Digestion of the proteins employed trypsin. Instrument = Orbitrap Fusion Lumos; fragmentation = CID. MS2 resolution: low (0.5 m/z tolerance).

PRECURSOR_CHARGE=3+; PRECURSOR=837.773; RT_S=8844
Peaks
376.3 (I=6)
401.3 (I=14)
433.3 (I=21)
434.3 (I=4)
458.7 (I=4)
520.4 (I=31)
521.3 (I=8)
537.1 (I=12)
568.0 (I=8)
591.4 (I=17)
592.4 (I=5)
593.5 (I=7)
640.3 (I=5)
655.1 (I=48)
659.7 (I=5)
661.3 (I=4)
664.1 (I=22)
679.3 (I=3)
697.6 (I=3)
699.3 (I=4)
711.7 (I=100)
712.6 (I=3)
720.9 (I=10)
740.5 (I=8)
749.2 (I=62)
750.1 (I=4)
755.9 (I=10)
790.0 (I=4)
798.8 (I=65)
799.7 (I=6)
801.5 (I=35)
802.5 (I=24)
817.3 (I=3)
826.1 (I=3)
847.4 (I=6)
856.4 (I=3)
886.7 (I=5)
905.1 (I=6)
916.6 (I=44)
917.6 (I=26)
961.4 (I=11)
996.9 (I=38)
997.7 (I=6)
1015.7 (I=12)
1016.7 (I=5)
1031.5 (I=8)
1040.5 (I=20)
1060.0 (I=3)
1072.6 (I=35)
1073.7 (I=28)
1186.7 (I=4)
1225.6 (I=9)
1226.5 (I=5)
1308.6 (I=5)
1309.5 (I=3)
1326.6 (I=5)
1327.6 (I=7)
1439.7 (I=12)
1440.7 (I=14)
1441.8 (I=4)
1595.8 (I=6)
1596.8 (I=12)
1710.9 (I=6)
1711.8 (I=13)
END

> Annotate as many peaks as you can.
{"376.3": "y1 +K[TMT6plex]", "433.3": "y2 +G", "520.4": "y3 +S", "591.4": "y4 +A", "801.5": "y6 +PL", "401.3": "y6 2+", "916.6": "y7 +D", "458.7": "y7 2+", "1015.7": "y8 +V", "1072.6": "y9 +G", "537.1": "y9 2+", "593.5": "y10 2+ +I", "679.3": "y12 2+ +AT", "1225.6": "b8", "1326.6": "b9 +T", "664.1": "b9 2+", "1439.7": "b10 +I", "749.2": "b11 2+ +G", "1595.8": "b12 +V", "798.8": "b12 2+", "1710.9": "b13 +D", "961.4": "b15 2+ +PL", "996.9": "b16 2+ +A", "1040.5": "b17 2+ +S", "997.7": "y8-H2O", "1308.6": "b9-H2O", "655.1": "b9-H2O 2+", "711.7": "b10-H2O 2+", "434.3": "y2 isotope", "521.3": "y3 isotope", "592.4": "y4 isotope", "917.6": "y7 isotope", "1016.7": "y8 isotope", "1073.7": "y9 isotope", "1226.5": "b8 isotope", "1309.5": "b9-H2O isotope"}

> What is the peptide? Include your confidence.
[TMT6plex]-VQFQDM[Oxidation]C[Carbamidomethyl]ATIGVDPLASGK[TMT6plex]
Estimated confidence: firm, 99%